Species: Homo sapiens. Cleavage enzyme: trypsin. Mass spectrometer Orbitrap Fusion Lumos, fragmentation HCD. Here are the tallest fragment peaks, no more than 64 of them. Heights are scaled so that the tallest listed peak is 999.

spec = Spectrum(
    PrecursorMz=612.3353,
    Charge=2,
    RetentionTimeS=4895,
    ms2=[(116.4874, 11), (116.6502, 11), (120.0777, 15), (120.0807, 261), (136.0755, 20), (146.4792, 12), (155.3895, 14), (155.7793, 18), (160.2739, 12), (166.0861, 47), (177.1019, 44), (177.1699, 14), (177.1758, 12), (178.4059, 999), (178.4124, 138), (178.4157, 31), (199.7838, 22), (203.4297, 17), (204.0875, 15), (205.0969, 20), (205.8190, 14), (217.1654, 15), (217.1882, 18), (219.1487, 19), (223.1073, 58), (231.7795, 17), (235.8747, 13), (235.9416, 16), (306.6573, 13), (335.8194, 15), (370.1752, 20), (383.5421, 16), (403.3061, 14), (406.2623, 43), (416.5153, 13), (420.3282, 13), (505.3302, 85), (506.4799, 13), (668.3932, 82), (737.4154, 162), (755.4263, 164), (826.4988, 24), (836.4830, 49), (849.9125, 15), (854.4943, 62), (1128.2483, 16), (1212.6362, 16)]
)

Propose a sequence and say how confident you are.
(tmtpro)-TVYSVFGF
Estimated confidence: very high, 99%

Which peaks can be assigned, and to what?
- immonium F, 120.08
- b4, 755.43
- b4-H2O, 737.42
- b2, 505.33
- b3, 668.39
- b5, 854.49
- y2, 223.11
- b5-H2O, 836.48
- y1, 166.09
- b1, 406.26
- a5, 826.50
- y2-H2O, 205.10
- immonium Y, 136.08
- y3, 370.18

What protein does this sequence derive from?
Threonine--tRNA ligase 1, cytoplasmic (TARS1, P26639), residues 485 to 492.

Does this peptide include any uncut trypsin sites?
No.